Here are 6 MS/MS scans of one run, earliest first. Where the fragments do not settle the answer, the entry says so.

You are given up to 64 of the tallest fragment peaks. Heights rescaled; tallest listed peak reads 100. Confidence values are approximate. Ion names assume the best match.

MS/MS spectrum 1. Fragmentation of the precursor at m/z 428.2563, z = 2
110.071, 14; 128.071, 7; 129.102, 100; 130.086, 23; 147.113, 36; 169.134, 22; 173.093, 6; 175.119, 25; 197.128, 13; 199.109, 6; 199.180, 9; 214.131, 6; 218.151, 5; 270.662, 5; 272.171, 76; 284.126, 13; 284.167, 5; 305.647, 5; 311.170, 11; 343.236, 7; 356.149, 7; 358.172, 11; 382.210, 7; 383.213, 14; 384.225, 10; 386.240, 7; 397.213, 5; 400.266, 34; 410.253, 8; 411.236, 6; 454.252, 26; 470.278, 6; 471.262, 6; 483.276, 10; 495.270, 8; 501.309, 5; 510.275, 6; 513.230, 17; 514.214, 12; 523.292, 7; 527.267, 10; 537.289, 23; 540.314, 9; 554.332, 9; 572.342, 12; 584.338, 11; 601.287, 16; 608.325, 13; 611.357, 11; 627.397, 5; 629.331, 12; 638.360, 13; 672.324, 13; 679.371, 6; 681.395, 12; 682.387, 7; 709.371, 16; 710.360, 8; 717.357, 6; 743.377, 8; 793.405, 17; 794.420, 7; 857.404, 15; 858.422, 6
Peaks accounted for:
mz,ion
147.113,y1
218.151,y2
386.240,y4
470.278,b4
284.167,b5^2
638.360,b6
129.102,y1-H2O
130.086,y1-NH3
382.210,b3-NH3
311.170,b6-NH3^2
First choice: ERIAPAAK, very low
Precursor neutral mass: 854.498 Da
Likely also present: KTPVNAAM[+15.9949]AAHR [z=3] - y1 175.119, y3 383.213, y4 454.252, b5 540.314, y5 601.287, b6 611.357, y6 672.324, b7 682.387, y8 857.404

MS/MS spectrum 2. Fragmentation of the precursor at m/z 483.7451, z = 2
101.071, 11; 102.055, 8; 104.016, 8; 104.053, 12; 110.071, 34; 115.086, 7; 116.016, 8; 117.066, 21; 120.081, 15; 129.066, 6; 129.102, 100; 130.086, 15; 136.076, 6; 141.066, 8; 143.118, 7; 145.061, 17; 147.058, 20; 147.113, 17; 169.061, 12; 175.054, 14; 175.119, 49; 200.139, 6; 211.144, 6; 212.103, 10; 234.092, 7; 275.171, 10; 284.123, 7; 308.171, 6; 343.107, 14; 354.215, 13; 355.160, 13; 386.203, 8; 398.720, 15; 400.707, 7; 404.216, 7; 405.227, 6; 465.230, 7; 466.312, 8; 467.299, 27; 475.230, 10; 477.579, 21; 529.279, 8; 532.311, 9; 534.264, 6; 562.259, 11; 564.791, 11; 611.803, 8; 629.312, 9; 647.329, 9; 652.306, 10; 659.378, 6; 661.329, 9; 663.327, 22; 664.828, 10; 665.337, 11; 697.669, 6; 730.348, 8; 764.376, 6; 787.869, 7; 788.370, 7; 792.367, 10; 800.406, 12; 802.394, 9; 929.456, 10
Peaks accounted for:
mz,ion
175.119,y1
405.227,y3
534.264,y4
562.259,b4
661.329,b5
792.367,b6
764.376,a6
475.230,parent-NH3^2
102.055,immonium E
104.053,immonium M
120.081,immonium F
First choice: FREEVMR, low
Precursor neutral mass: 965.476 Da

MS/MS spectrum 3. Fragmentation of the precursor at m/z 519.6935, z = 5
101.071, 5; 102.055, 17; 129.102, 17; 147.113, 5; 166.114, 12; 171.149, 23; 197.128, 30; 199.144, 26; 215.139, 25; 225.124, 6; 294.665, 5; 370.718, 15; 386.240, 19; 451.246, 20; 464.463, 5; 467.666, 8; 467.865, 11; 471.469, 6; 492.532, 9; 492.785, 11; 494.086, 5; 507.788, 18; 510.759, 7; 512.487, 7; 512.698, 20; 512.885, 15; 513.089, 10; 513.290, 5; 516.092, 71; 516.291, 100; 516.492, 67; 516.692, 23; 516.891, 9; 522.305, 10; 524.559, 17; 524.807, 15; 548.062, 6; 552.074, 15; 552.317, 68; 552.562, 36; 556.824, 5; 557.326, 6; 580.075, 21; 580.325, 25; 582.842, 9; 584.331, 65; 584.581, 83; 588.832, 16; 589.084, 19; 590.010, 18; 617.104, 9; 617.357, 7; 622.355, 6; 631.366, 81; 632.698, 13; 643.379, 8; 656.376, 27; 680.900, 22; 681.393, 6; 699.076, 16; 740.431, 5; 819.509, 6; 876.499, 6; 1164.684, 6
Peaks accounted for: -
First choice: no peptide assigned
Precursor neutral mass: 2593.431 Da

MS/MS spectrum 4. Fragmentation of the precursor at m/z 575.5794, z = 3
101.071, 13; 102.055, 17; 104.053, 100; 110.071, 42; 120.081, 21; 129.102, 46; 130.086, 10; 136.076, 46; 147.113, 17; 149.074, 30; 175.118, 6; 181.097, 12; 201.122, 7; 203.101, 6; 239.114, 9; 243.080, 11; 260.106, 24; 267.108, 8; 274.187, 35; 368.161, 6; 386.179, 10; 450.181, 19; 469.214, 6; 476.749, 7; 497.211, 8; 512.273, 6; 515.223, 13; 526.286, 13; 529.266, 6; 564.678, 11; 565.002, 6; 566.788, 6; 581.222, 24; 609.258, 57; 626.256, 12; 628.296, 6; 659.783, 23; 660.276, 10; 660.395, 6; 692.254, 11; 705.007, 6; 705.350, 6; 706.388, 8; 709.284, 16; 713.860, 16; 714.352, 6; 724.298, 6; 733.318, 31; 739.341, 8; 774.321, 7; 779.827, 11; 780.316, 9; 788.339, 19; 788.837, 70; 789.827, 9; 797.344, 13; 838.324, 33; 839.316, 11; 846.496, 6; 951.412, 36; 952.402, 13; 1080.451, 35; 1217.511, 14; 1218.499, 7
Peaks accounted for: -
First choice: unknown
Precursor neutral mass: 1723.716 Da

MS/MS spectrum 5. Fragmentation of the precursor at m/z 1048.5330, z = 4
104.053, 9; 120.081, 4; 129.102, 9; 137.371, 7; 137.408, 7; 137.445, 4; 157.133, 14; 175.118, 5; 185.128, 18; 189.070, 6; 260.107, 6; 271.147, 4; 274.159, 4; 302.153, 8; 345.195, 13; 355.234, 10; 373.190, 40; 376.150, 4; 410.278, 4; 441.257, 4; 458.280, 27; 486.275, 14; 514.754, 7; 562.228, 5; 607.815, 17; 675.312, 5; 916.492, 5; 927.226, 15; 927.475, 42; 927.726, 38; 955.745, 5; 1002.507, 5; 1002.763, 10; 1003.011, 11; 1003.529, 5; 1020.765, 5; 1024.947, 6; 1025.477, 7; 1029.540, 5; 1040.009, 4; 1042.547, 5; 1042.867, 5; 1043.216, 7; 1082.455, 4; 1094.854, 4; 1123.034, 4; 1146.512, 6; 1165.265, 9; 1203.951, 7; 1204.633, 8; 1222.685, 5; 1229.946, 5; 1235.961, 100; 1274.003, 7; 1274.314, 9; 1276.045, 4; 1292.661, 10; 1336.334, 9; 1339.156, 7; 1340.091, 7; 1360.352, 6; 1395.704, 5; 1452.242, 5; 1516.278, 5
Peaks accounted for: -
First choice: unknown
Precursor neutral mass: 4190.103 Da

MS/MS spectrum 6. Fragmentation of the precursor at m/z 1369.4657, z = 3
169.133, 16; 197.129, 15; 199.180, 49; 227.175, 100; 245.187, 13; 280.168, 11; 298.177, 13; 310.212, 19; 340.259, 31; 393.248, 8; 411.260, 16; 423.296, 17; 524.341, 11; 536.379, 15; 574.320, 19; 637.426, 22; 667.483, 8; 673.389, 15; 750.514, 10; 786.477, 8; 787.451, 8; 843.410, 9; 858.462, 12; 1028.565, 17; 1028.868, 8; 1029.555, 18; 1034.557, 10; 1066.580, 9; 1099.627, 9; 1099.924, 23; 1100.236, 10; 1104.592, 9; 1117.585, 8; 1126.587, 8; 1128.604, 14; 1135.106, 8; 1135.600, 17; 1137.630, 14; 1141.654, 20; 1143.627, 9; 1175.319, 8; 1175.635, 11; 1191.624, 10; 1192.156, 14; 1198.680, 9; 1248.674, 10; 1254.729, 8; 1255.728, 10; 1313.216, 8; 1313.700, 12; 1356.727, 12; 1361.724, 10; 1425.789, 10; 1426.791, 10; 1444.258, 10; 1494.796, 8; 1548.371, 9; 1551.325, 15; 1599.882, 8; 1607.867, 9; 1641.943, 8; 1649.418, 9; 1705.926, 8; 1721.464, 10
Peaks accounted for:
mz,ion
245.187,y2
667.483,y6
1426.791,y26^2
227.175,b2
340.259,b3
536.379,b5
637.426,b6
750.514,b7
1254.729,b12
1192.156,y22-NH3^2
199.180,a2
298.177,internal PVT
310.212,internal LPV
411.260,internal LPVT
423.296,internal ILPV
574.320,internal PVTLY
673.389,internal PVTLYV
1255.728,b12 M+1
First choice: LILPVTLYVNAGILPECKASNIAAEFKTLLENPVLLLL, low
Precursor neutral mass: 4105.375 Da

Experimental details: The sample was taken from Akkermansia muciniphila ATCC BAA-835. Recorded for this sample: strain: MucT (ATCC BAA-835); material: cells; medium: basal medium; treatment: vehicle control; time: 21 h. The digestion used trypsin. Fragment spectra were generated by HCD and measured on Orbitrap Exploris 480.